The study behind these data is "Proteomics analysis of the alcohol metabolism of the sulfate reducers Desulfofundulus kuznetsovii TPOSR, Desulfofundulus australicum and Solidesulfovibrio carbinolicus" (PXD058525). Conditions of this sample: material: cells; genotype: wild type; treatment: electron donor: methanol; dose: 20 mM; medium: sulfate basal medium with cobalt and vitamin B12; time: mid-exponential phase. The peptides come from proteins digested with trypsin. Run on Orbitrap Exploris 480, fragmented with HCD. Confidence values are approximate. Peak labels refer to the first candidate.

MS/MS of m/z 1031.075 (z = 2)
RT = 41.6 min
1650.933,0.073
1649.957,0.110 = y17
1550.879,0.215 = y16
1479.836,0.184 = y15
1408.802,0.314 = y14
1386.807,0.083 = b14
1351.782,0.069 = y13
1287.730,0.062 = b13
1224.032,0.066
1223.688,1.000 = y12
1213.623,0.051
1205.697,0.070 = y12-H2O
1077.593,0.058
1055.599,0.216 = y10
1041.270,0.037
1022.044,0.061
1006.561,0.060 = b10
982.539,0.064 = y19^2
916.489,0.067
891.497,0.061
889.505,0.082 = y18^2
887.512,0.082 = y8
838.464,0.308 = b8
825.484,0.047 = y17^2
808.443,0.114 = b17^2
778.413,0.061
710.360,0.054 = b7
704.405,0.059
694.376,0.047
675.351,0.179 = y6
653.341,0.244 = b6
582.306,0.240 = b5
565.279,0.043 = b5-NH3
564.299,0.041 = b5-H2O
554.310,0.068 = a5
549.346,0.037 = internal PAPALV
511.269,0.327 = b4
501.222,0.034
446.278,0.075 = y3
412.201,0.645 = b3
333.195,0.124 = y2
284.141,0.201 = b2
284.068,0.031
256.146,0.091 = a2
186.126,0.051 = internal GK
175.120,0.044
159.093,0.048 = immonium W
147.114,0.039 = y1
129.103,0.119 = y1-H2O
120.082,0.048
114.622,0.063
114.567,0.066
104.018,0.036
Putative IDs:
1. PWQVAAGKPAPALVGGDLWK | very strong
PTMs: none
Formula: C98H149N25O24
Monoisotopic mass: 2060.1207 Da
Protein: Molybdopterin oxidoreductase (C3Y92_08225, A0A4P6HJE4)
Measured neutral mass: 2060.135 Da
Peptide ends: one end was not made by the enzyme
Order not fixed by the main ion series: P9-A10, P11-A12, G15-D17